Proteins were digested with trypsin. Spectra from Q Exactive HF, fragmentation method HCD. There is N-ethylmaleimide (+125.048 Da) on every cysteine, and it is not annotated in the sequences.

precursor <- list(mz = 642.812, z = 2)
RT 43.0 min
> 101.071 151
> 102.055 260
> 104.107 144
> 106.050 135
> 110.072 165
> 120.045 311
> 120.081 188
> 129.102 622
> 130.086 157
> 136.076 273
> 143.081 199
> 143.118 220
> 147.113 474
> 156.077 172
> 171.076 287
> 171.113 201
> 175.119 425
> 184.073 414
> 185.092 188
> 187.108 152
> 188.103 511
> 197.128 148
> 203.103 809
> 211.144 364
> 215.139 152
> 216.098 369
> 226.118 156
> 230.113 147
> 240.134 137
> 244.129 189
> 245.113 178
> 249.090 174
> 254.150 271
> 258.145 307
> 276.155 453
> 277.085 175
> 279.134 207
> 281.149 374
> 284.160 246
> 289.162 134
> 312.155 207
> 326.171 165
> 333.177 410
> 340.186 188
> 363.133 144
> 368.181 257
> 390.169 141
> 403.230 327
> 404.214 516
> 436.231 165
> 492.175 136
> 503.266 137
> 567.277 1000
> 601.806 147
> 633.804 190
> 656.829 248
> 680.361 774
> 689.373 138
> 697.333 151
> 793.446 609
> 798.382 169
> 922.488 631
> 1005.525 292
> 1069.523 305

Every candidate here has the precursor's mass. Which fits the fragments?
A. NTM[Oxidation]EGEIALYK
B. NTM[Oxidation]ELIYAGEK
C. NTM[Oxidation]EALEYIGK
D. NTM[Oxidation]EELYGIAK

(B)
Matches among the b and y ions: 7 for A, 12 for B, 7 for C and 7 for D.

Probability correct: 0.99
Explained peaks: 102.055 [imm(E)], 129.102 [y1-H2O+], 130.086 [y1-NH3+], 136.076 [imm(Y)], 147.113 [y1+], 188.103 [a2+], 216.098 [b2+], 249.090 [int. TM[Oxidation]], 258.145 [y2-H2O+], 276.155 [y2+], 277.085 [int. M[Oxidation]E], 333.177 [y3+], 363.133 [b3+], 390.169 [int. M[Oxidation]EL], 404.214 [y4+], 492.175 [b4+], 567.277 [y5+], 633.804 [precursor-H2O++], 680.361 [y6+], 793.446 [y7+], 922.488 [y8+], 1005.525 [y9-CH4SO+], 1069.523 [y9+]